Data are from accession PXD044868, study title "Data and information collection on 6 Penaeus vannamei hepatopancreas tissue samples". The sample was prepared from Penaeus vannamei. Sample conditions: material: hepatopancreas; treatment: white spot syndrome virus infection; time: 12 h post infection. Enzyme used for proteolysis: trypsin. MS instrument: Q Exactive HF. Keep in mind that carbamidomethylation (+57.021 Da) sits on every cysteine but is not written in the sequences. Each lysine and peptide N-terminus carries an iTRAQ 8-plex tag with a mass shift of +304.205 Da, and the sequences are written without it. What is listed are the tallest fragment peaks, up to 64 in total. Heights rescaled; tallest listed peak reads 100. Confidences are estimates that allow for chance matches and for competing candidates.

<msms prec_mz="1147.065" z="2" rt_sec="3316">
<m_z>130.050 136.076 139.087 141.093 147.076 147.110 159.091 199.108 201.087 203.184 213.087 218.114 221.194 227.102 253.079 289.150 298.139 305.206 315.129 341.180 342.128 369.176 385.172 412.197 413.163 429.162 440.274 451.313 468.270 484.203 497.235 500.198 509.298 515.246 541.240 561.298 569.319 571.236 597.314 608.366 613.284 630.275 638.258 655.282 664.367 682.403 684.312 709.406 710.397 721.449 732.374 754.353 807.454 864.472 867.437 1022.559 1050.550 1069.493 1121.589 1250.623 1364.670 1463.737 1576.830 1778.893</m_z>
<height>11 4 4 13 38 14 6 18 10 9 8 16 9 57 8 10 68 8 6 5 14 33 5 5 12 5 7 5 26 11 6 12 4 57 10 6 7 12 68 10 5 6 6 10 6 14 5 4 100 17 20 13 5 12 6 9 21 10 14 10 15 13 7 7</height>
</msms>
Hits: {"YELPGWAENVLSDPEAAQ": 0.99}
Calculated mass: 2292.1217 Da
Matched intensity: 77%
Bonds covered: 16 of 17
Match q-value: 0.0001
Residues whose order the peaks leave open: P14-E15
Identified fragments: [(147.08, "y1"), (218.11, "y2"), (289.15, "y3"), (515.25, "y5"), (630.28, "y6"), (468.27, "b1"), (597.31, "b2"), (710.40, "b3"), (807.45, "b4"), (864.47, "b5"), (1050.55, "b6"), (1121.59, "b7"), (1250.62, "b8"), (1364.67, "b9"), (1463.74, "b10"), (1576.83, "b11"), (1778.89, "b13"), (130.05, "y1-NH3"), (201.09, "y2-NH3"), (497.24, "y5-H2O"), (440.27, "a1"), (569.32, "a2"), (682.40, "a3"), (1022.56, "a6"), (199.11, "int(PE-CO)"), (213.09, "int(DP)"), (227.10, "int(PE)"), (298.14, "int(PEA)"), (315.13, "int(AEN)"), (342.13, "int(DPE)"), (369.18, "int(PEAA)"), (412.20, "int(PGWA)"), (413.16, "int(DPEA)"), (429.16, "int(SDPE)"), (541.24, "int(PGWAE)"), (655.28, "int(PGWAEN)"), (136.08, "imm Y"), (159.09, "imm W")]